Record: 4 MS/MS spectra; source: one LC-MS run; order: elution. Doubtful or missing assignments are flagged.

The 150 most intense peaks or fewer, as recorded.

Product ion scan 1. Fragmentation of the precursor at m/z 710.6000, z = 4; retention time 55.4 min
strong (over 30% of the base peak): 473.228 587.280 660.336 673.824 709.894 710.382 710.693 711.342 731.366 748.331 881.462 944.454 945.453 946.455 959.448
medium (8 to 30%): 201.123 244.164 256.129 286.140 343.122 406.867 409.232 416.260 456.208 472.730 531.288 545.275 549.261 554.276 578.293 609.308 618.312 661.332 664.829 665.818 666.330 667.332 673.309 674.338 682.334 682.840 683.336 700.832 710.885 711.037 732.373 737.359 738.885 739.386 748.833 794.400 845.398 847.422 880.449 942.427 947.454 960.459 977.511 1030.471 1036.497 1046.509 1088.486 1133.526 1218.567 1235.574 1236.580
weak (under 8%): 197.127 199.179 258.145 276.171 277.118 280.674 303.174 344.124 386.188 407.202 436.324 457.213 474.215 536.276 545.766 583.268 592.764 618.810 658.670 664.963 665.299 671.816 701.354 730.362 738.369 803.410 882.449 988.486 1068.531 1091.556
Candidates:
1. QKGTQLHEANQQLQFENNAEDLQR (secure, 99%)
Peak annotations:
303.174: y2+
416.260: y3+
531.288: y4+
545.275: b10-H2O++
545.766: b10-NH3++
554.276: b10++
609.308: b11-H2O++
618.312: b11++
618.810: b11++ isotope
660.336: y5+
673.309: y11-H2O++
673.824: b12-NH3++
682.334: b12++
730.362: b13-NH3++
731.366: y6+
732.373: y6+ isotope
738.885: b13++
739.386: b13++ isotope
794.400: b14-NH3++
845.398: y7+
942.427: y8-NH3+
959.448: y8+
960.459: y8+ isotope
1046.509: b18-NH3++
1088.486: y9+
1218.567: b11-NH3+
1235.574: y10+
1236.580: y10+ isotope

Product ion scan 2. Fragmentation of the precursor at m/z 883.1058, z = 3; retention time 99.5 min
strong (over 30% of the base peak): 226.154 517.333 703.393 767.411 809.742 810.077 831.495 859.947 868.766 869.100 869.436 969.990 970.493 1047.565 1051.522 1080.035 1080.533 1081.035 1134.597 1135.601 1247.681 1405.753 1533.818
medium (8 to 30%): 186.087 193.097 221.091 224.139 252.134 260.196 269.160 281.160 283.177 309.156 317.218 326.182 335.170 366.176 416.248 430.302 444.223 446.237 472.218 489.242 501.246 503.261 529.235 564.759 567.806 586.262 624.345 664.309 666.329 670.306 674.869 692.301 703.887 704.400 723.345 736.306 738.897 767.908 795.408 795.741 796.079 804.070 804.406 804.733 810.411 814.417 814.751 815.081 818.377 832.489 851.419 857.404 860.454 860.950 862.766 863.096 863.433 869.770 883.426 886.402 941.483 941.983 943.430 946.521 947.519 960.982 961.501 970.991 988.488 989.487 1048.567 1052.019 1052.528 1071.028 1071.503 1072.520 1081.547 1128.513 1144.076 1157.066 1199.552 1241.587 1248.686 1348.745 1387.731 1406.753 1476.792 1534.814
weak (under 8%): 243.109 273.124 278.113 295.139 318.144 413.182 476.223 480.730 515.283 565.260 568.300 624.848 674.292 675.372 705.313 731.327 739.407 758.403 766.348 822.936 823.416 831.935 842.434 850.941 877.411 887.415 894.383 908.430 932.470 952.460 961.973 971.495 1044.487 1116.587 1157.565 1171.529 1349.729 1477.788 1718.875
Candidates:
1. [Carbamyl]-YGPKGYGYGQGAGTLSTDKGESLGIK (probable, 85%)
2. YGPK[Carbamyl]GYGYGQGAGTLSTDKGESLGIK (outside chance, 15%)
These differ only in where the modification sits.
Peak annotations (first sequence):
186.087: int GQ
193.097: int GY-CO
221.091: int GY
226.154: int PK
243.109: int GQG
260.196: y2+
278.113: int GYG
283.177: int GPK
317.218: y3+
416.248: y8++
430.302: y4+
446.237: int PKGY
472.218: b4-NH3+
489.242: b4+
503.261: int PKGYG
515.283: y10-H2O++
517.333: y5+
529.235: b5-NH3+
567.806: y11++
586.262: b11++
624.345: y12++
624.848: y12++ isotope
674.869: y13++
675.372: y13++ isotope
692.301: b6-NH3+
703.393: y7+
704.400: y7+ isotope
738.897: y15++
758.403: y16-H2O++
766.348: b7+
767.411: y16++
767.908: y16++ isotope
795.408: y24+++
795.741: y24+++ isotope
796.079: y24+++ 2nd isotope
814.417: y25+++
814.751: y25+++ isotope
815.081: y25+++ 2nd isotope
822.936: y17-NH3++
831.495: y8+
850.941: y18-H2O++
859.947: y18++
860.454: y18++ isotope
860.950: y18++ 2nd isotope
932.470: y19-H2O++
941.483: y19++
941.983: y19++ isotope
946.521: y9+
947.519: y9+ isotope
960.982: y20-H2O++
969.990: y20++
970.493: y20++ isotope
970.991: y20++ 2nd isotope
971.495: y20++ 3rd isotope
1047.565: y10+
1048.567: y10+ isotope
1051.522: y21++
1052.019: y21++ isotope
1052.528: y21++ 2nd isotope
1071.028: y22-H2O++
1080.035: y22++
1080.533: y22++ isotope
1081.035: y22++ 2nd isotope
1116.587: y11-H2O+
1134.597: y11+
1135.601: y11+ isotope
1144.076: y23++
1171.529: b11+
1247.681: y12+
1248.686: y12+ isotope
1348.745: y13+
1387.731: y14-H2O+
1405.753: y14+
1406.753: y14+ isotope
1476.792: y15+
1477.788: y15+ isotope
1533.818: y16+
1534.814: y16+ isotope
1718.875: y18+

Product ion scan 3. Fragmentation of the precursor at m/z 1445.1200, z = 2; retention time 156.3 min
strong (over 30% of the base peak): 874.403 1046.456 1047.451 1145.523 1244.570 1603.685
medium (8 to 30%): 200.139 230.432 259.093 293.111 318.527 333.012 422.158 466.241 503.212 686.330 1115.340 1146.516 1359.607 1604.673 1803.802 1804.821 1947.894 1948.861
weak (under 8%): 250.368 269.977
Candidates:
1. QVYEEEYGSSLEDDVVGDTSGYYQR picked at isotope +1 (uncertain, 60%)
2. Q[Deamidated]VYEEEYGSSLEDDVVGDTSGYYQR (outside chance, 25%)
The extra dalton could be deamidation or an isotope peak.
Peak annotations (first sequence):
200.139: a2+
259.093: int EE
293.111: int YE
422.158: int YEE
466.241: y3+
503.212: b4-NH3+
686.330: y5+
874.403: y7+
1046.456: y9+
1047.451: y9+ isotope
1145.523: y10+
1146.516: y10+ isotope
1244.570: y11+
1359.607: y12+
1603.685: y14+
1803.802: y16+

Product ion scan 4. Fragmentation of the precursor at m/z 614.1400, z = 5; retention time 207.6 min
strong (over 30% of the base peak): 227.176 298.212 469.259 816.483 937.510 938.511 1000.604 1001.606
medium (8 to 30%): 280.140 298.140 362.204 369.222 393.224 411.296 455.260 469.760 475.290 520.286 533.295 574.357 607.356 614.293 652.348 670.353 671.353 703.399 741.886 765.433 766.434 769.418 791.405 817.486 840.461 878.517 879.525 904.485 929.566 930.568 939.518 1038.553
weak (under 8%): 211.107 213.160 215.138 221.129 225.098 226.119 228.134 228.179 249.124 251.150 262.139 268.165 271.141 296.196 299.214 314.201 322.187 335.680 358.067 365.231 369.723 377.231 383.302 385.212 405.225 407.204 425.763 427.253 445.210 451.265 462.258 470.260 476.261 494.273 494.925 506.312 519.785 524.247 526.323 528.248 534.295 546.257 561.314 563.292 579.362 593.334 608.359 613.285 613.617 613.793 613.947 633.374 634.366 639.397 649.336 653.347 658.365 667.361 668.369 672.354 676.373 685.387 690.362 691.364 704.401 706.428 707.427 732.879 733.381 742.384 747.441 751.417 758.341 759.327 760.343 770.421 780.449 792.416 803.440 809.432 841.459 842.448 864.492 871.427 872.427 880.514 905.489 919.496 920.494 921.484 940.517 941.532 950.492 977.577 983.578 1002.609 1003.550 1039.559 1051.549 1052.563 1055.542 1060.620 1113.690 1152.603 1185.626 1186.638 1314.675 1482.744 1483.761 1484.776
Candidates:
1. [Acetyl]-LLSHC[Carbamidomethyl]LLVTLAAHLPAEFTPAVHASLDK (probable, 90%)
Peak annotations:
262.139: y2+
268.165: int PAV
280.140: int AAH
298.140: int PAE
322.187: int AHL
335.680: y6++
385.212: y7++
393.224: int LAAH
405.225: int PAVH
445.210: int PAEF
462.258: y4+
469.259: y9++
469.760: y9++ isotope
470.260: y9++ 2nd isotope
476.261: int PAVHA
494.925: y14+++
519.785: y10++
533.295: y5+
534.295: y5+ isotope
546.257: int PAEFT
561.314: b15+++
563.292: int PAVHAS
649.336: y12-NH3++
652.348: y6-H2O+
653.347: y6-H2O+ isotope
670.353: y6+
671.353: y6+ isotope
672.354: y6+ 2nd isotope
732.879: y14-H2O++
733.381: y14-NH3++
741.886: y14++
742.384: y14++ isotope
751.417: y7-H2O+
769.418: y7+
770.421: y7+ isotope
840.461: y8+
841.459: y8+ isotope
904.485: y25+++
919.496: y9-H2O+
920.494: y9-NH3+
937.510: y9+
938.511: y9+ isotope
939.518: y9+ 2nd isotope
940.517: y9+ 3rd isotope
941.532: b17++
1038.553: y10+
1039.559: y10+ isotope
1185.626: y11+
1186.638: y11+ isotope
1314.675: y12+
1482.744: y14+

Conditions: The sample comes from Homo sapiens. Conditions of this sample: material: saphenous vein tissue; clinical group: varicose vein; extract: 0.5 M NaCl extract. Proteins were cut into peptides with trypsin. Method used for fragmentation: HCD.